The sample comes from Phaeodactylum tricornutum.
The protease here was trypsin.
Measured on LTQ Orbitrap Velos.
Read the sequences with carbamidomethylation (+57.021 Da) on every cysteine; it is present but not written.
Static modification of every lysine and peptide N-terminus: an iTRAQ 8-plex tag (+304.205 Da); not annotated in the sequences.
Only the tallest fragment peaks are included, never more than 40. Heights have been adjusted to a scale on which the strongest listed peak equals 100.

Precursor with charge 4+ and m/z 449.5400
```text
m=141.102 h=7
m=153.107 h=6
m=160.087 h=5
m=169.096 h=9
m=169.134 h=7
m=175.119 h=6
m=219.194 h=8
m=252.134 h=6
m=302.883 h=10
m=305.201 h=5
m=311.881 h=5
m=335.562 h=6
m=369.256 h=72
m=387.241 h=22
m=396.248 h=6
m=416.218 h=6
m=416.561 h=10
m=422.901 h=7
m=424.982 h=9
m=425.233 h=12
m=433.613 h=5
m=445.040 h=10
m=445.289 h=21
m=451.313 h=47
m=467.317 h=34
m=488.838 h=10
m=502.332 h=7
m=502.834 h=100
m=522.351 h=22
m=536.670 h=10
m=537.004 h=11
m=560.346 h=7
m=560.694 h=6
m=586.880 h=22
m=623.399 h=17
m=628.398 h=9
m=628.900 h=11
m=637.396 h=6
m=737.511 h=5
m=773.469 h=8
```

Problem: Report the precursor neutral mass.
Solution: The m/z less the proton mass (1.00728), all multiplied by 4, is 1794.131 Da.

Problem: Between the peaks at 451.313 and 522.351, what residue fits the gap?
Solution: Measured gap 71.038 versus residue mass 71.037: a match to alanine (A).

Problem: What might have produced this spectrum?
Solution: KPVAPATAK
ID confidence: 99%

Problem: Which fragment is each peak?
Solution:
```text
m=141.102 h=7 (internal-AP-CO)
m=153.107 h=6 (unassigned)
m=160.087 h=5 (unassigned)
m=169.096 h=9 (internal-AP)
m=169.134 h=7 (unassigned)
m=175.119 h=6 (unassigned)
m=219.194 h=8 (unassigned)
m=252.134 h=6 (unassigned)
m=302.883 h=10 (unassigned)
m=305.201 h=5 (unassigned)
m=311.881 h=5 (unassigned)
m=335.562 h=6 (unassigned)
m=369.256 h=72 (b1++)
m=387.241 h=22 (y5-H2O++)
m=396.248 h=6 (y5++)
m=416.218 h=6 (unassigned)
m=416.561 h=10 (unassigned)
m=422.901 h=7 (unassigned)
m=424.982 h=9 (unassigned)
m=425.233 h=12 (unassigned)
m=433.613 h=5 (unassigned)
m=445.040 h=10 (prec-H2O++++)
m=445.289 h=21 (prec-NH3++++)
m=451.313 h=47 (y1)
m=467.317 h=34 (b3++)
m=488.838 h=10 (unassigned)
m=502.332 h=7 (unassigned)
m=502.834 h=100 (b4++)
m=522.351 h=22 (y2)
m=536.670 h=10 (unassigned)
m=537.004 h=11 (unassigned)
m=560.346 h=7 (unassigned)
m=560.694 h=6 (unassigned)
m=586.880 h=22 (b6++)
m=623.399 h=17 (y3)
m=628.398 h=9 (b7-H2O++)
m=628.900 h=11 (b7-NH3++)
m=637.396 h=6 (b7++)
m=737.511 h=5 (b1)
m=773.469 h=8 (y5-H2O)
```